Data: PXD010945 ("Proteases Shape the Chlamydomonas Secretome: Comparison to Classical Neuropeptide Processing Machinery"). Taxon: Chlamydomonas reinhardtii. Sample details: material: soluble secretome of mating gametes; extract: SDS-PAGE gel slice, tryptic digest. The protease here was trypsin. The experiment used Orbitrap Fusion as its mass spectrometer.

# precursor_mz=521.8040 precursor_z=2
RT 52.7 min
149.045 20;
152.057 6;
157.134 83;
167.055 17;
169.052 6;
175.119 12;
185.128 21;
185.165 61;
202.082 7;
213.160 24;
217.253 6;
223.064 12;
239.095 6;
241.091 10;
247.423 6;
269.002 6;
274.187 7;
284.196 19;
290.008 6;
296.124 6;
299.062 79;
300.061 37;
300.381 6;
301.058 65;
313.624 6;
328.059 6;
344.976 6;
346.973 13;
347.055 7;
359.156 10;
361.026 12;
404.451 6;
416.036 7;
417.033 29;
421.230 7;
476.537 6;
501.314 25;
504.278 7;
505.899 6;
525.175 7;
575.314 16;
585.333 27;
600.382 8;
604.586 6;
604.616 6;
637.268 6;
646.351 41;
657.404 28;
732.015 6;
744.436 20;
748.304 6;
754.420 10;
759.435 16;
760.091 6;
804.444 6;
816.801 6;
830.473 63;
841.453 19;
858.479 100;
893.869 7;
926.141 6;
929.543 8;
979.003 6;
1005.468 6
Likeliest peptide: AINSGVNIVR
Estimated probability: 0.99
Could also be: n/a
Precursor error: +0.3 ppm
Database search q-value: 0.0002
Observed mass: 1041.593 Da
Residues the ladder does not order: A1-I2, N7-I8
Peak assignments:
149.045 20 <unknown>;
152.057 6 <unknown>;
157.134 83 <a2>;
167.055 17 <unknown>;
169.052 6 <unknown>;
175.119 12 <y1>;
185.128 21 <b2>;
185.165 61 <unknown>;
202.082 7 <unknown>;
213.160 24 <unknown>;
217.253 6 <unknown>;
223.064 12 <unknown>;
239.095 6 <unknown>;
241.091 10 <unknown>;
247.423 6 <unknown>;
269.002 6 <unknown>;
274.187 7 <y2>;
284.196 19 <unknown>;
290.008 6 <unknown>;
296.124 6 <unknown>;
299.062 79 <unknown>;
300.061 37 <unknown>;
300.381 6 <unknown>;
301.058 65 <unknown>;
313.624 6 <unknown>;
328.059 6 <unknown>;
344.976 6 <unknown>;
346.973 13 <unknown>;
347.055 7 <unknown>;
359.156 10 <unknown>;
361.026 12 <unknown>;
404.451 6 <unknown>;
416.036 7 <unknown>;
417.033 29 <unknown>;
421.230 7 <y8-NH3²⁺>;
476.537 6 <unknown>;
501.314 25 <y4>;
504.278 7 <unknown>;
505.899 6 <unknown>;
525.175 7 <unknown>;
575.314 16 <unknown>;
585.333 27 <unknown>;
600.382 8 <y5>;
604.586 6 <unknown>;
604.616 6 <unknown>;
637.268 6 <unknown>;
646.351 41 <unknown>;
657.404 28 <y6>;
732.015 6 <unknown>;
744.436 20 <y7>;
748.304 6 <unknown>;
754.420 10 <unknown>;
759.435 16 <unknown>;
760.091 6 <unknown>;
804.444 6 <unknown>;
816.801 6 <unknown>;
830.473 63 <unknown>;
841.453 19 <y8-NH3>;
858.479 100 <y8>;
893.869 7 <unknown>;
926.141 6 <unknown>;
929.543 8 <unknown>;
979.003 6 <unknown>;
1005.468 6 <unknown>